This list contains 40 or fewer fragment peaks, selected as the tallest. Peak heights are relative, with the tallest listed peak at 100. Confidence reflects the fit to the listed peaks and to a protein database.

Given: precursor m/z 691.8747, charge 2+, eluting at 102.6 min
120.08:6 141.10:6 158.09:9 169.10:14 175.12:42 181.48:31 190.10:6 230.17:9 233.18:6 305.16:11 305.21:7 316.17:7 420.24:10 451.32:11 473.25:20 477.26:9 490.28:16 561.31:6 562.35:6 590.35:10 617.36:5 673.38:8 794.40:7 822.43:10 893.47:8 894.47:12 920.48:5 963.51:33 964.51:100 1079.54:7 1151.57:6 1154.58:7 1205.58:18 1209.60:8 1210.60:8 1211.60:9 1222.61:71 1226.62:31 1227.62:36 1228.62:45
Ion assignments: y1 +R = 175.12 | y4 +PAF = 490.28 | y5 +A = 561.31 | y9 = 963.51 | b1 +[TMTpro]-D = 420.24 | b2 +G = 477.26 | b3 +I = 590.35 | b5 +TM = 822.43 | b6 +A = 893.47 | y1-NH3 = 158.09 | y2-NH3 = 305.16 | y4-NH3 = 473.25 | b4-H2O = 673.38 | a3 = 562.35 | PAF internal = 316.17 | imm. F = 120.08 | tag ion = 305.21
Proposed sequence: [TMTpro]-DGITMAPAFR
Certainty: very strong
Alternatives: none close
Theoretical neutral mass: 1381.7349 Da
Explained intensity: 32%
Bond coverage: 6 of 9
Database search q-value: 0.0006
Organism: Mus musculus
Observed mass: 1381.735 Da

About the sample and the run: Species in the dataset: Homo sapiens and Mus musculus. The study tests whether the enzyme PCMT1 forms the C-terminal cyclic imide degron recognised by cereblon (CRBN), and how PCMT1 and CRBN regulate substrates such as GLUL and PPA1. The deposited runs are high-pH fractions of one TMT-multiplexed proteome of hippocampus from wild-type and Crbn knockout mice, with 4 mice per genotype. Recorded for this sample: run type: fraction series; material: hippocampus; tmt channels: wild type and Crbn knockout mice (4 each); fraction: 10. Digested with trypsin. Mass spectrometer Orbitrap Eclipse, fragmentation HCD.